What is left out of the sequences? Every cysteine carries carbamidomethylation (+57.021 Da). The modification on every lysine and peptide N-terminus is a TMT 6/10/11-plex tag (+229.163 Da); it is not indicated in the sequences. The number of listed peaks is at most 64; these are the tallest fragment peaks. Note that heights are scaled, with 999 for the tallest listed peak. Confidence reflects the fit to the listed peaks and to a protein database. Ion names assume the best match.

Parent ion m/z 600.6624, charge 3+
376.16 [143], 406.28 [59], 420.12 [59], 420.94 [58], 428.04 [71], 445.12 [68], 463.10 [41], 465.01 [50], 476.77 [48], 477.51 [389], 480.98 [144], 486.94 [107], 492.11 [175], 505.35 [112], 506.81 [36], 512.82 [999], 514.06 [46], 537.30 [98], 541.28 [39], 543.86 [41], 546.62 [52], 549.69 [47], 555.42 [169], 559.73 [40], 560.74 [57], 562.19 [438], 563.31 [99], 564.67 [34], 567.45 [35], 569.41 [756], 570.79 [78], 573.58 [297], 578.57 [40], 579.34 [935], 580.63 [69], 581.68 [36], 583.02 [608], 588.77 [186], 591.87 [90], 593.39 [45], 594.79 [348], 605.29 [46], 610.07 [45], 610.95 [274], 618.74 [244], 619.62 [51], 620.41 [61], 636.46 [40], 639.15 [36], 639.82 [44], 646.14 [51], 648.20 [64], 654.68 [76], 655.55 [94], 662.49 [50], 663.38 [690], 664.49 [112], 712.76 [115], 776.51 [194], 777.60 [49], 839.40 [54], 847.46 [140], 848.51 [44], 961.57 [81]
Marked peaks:
y1+ 376.16
b6++ 477.51
b2+ 492.11
y2+ 505.35
b7++ 512.82
y3+ 562.19
y3+ iso1 563.31
b8++ 569.41
p-H2O+++ 594.79
b3+ 605.29
b9-H2O++ 610.95
y4+ 663.38
y4+ iso1 664.49
b11++ or y11++ 712.76
y5+ 776.51
y5+ iso1 777.60
b5+ 839.40
y6+ 847.46
y6+ iso1 848.51
y7+ 961.57
Call: M(+15.99)DLPHNALTGEK
Conf.: firm, 99%
Calculated mass: 1798.9653 Da; Cleavages seen: 9 of 11; Precursor neutral mass: 1798.965 Da

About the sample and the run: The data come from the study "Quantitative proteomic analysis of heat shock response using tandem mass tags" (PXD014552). The material is from Saccharomyces cerevisiae. Fragment m/z values are accurate only to about 0.5.